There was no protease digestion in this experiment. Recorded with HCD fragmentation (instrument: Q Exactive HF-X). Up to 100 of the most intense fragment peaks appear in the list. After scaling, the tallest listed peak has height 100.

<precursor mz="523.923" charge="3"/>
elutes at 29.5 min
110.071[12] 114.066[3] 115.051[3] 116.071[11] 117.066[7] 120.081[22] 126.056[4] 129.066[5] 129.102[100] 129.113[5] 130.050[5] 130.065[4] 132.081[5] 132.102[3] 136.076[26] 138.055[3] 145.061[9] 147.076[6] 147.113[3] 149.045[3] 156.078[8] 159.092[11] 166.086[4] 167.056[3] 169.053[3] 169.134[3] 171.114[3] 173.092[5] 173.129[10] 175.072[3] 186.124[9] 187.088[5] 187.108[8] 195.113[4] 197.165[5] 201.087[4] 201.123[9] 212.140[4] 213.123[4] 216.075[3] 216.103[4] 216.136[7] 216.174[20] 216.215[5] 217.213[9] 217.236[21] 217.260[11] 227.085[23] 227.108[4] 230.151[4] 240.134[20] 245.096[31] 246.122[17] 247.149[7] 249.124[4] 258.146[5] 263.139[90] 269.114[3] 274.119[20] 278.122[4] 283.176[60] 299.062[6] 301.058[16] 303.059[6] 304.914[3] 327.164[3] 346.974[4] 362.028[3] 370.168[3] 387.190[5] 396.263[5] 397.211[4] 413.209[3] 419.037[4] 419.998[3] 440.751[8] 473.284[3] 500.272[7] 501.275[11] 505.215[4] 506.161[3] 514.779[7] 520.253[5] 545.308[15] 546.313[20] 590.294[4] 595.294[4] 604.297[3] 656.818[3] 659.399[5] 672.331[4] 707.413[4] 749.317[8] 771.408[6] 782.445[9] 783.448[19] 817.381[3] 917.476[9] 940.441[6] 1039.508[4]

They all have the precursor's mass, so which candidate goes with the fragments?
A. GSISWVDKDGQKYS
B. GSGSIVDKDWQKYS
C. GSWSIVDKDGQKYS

Candidate A. Matched b and y fragment ions: 10 for A, 5 for B and 8 for C.

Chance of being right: 99%
Fragment matches: a2 at 117.066, immonium Y at 136.076, b2 at 145.061, immonium W at 159.092, a3 at 230.151, b3-H2O at 240.134, b3 at 258.146, y4++ at 263.139, y2 at 269.114, b4-H2O at 327.164, y3 at 397.211, y7++ at 413.209, y9++ at 520.253, y10-H2O++ at 604.297, y11++ at 656.818, y8 at 940.441, y9 at 1039.508